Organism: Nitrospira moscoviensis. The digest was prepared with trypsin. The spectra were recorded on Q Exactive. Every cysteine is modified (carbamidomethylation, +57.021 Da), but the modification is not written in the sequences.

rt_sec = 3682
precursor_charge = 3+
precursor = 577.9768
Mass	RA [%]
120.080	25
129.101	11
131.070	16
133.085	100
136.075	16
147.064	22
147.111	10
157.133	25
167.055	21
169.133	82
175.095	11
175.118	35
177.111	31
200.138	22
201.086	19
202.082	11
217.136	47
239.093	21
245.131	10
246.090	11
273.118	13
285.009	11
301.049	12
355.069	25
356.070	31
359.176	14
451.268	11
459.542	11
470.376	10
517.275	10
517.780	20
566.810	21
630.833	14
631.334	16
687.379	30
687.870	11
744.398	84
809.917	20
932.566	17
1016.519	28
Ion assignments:
175.12 → y1
451.27 → y3
517.28 → y8++
566.81 → y9++
630.83 → y10++
687.38 → y11++
744.40 → y12++
809.92 → y13++
245.13 → b2
359.18 → b3
1016.52 → y8-NH3
217.14 → a2
136.08 → Imm-Y
631.33 → y10++ M+1
Leading candidate: LMNLQVPERAEYLR, very strong, 99%
PTMs: none; Elemental formula: C76H126N22O22S; Explained intensity: 37%; Bond coverage: 8 of 13; Taxon: Nitrospira moscoviensis; Observed mass: 1730.909 Da